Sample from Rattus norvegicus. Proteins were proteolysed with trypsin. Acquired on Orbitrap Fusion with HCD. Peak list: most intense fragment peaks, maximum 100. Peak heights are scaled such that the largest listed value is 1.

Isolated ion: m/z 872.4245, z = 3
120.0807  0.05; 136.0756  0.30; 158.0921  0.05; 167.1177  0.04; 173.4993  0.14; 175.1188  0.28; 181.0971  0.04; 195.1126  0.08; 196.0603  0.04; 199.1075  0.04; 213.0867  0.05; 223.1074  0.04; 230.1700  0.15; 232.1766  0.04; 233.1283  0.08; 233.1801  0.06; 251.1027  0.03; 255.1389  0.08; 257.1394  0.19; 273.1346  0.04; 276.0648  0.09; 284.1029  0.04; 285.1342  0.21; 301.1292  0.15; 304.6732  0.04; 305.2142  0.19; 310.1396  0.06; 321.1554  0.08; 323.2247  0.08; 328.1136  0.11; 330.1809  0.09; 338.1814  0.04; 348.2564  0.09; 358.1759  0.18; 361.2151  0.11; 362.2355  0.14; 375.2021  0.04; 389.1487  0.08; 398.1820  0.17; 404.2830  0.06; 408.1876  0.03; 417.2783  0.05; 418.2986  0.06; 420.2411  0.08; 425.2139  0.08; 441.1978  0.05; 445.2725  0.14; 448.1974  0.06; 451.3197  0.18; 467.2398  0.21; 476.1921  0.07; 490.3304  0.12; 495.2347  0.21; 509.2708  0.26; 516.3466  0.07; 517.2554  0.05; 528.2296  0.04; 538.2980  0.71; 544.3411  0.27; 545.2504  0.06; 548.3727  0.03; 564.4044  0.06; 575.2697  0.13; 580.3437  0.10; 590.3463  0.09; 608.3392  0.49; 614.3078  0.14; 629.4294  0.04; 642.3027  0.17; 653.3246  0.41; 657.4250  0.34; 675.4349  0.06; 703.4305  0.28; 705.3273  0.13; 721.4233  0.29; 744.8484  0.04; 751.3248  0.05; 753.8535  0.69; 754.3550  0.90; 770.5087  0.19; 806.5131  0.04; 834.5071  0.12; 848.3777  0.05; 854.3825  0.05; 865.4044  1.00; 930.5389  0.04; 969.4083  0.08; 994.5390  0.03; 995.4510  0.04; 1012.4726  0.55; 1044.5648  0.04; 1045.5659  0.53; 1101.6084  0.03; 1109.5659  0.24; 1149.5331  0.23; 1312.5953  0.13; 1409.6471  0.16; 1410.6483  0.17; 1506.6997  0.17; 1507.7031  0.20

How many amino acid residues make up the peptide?
It contains 19 residues.

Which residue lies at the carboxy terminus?
R, arginine.

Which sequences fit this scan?
* [+304.2071]-GM[+15.9949]VLLC[+57.0215]DPPYHFPDDLSYR (almost certain)

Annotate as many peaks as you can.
[(175.1188, "y1 +R"), (338.1814, "y2 +Y"), (425.2139, "y3 +S"), (538.2980, "y4 +L"), (653.3246, "y5 +D"), (865.4044, "y7 +PD"), (1012.4726, "y8 +F"), (1149.5331, "y9 +H"), (575.2697, "y9++"), (1312.5953, "y10 +Y"), (1409.6471, "y11 +P"), (705.3273, "y11++"), (1506.6997, "y12 +P"), (753.8535, "y12++"), (362.2355, "b1 +[+304.2071]-G"), (509.2708, "b2 +M[+15.9949]"), (608.3392, "b3 +V"), (721.4233, "b4 +L"), (834.5071, "b5 +L"), (994.5390, "b6 +C[+57.0215]"), (1109.5659, "b7 +D"), (158.0921, "y1-NH3"), (321.1554, "y2-NH3"), (408.1876, "y3-NH3"), (751.3248, "y6-NH3"), (848.3777, "y7-NH3"), (995.4510, "y8-NH3"), (744.8484, "y12-H2O++"), (445.2725, "b2-CH4SO"), (544.3411, "b3-CH4SO"), (657.4250, "b4-CH4SO"), (770.5087, "b5-CH4SO"), (930.5389, "b6-CH4SO"), (1045.5659, "b7-CH4SO"), (580.3437, "a3"), (806.5131, "a5"), (167.1177, "int PP-CO"), (195.1126, "int PP"), (213.0867, "int DP"), (223.1074, "int SY-CO"), (251.1027, "int SY"), (257.1394, "int HF-CO"), (273.1346, "int YH-CO"), (276.0648, "int C[+57.0215]D"), (285.1342, "int HF"), (301.1292, "int YH"), (310.1396, "int DPP"), (328.1136, "int PDD"), (358.1759, "int PPY"), (389.1487, "int LC[+57.0215]D"), (398.1820, "int PYH"), (441.1978, "int PDDL"), (448.1974, "int YHF"), (495.2347, "int PPYH"), (528.2296, "int PDDLS"), (545.2504, "int PYHF"), (642.3027, "int PPYHF"), (120.0807, "imm F"), (136.0756, "imm Y"), (305.2142, "whole tag"), (754.3550, "y12++ M+1"), (1410.6483, "y11 M+1"), (1507.7031, "y12 M+1")]

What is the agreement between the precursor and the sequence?
The calculated value is m/z 872.4246, and the resulting error is -0.2 ppm.